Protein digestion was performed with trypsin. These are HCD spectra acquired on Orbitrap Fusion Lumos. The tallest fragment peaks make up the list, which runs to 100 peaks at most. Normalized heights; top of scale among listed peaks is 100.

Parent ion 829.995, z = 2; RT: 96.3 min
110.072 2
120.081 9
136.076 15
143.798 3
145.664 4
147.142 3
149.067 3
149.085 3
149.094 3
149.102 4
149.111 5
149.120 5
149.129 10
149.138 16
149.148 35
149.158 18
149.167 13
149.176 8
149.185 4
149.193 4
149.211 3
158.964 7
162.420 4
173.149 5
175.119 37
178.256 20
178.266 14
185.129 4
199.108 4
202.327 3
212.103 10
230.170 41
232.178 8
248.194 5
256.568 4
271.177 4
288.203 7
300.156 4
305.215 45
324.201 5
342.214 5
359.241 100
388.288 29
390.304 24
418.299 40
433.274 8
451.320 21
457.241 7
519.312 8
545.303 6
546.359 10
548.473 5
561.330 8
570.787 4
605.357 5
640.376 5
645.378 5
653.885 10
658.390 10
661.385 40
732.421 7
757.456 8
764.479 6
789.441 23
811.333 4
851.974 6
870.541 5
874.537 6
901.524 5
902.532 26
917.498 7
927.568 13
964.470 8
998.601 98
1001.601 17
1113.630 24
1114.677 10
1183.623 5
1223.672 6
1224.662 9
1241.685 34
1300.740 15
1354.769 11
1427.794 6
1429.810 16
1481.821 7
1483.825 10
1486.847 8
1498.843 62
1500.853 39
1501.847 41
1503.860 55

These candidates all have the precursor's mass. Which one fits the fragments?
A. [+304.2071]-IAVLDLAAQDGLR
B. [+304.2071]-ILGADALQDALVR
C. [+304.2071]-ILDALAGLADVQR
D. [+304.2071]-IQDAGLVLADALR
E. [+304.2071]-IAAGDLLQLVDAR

Candidate D.

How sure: high
Marked peaks: 175.119 [y1] | 288.203 [y2] | 359.241 [y3] | 545.303 [y5] | 658.390 [y6] | 757.456 [y7] | 870.541 [y8] | 927.568 [y9] | 998.601 [y10] | 1113.630 [y11] | 1241.685 [y12] | 418.299 [b1] | 546.359 [b2] | 661.385 [b3] | 732.421 [b4] | 789.441 [b5] | 902.532 [b6] | 1001.601 [b7] | 1114.677 [b8] | 1300.740 [b10] | 271.177 [y2-NH3] | 342.214 [y3-NH3] | 457.241 [y4-NH3] | 640.376 [y6-H2O] | 1223.672 [y12-H2O] | 1224.662 [y12-NH3] | 390.304 [a1] | 874.537 [a6] | 185.129 [int. LA] | 300.156 [int. LAD] | 305.215 [whole tag]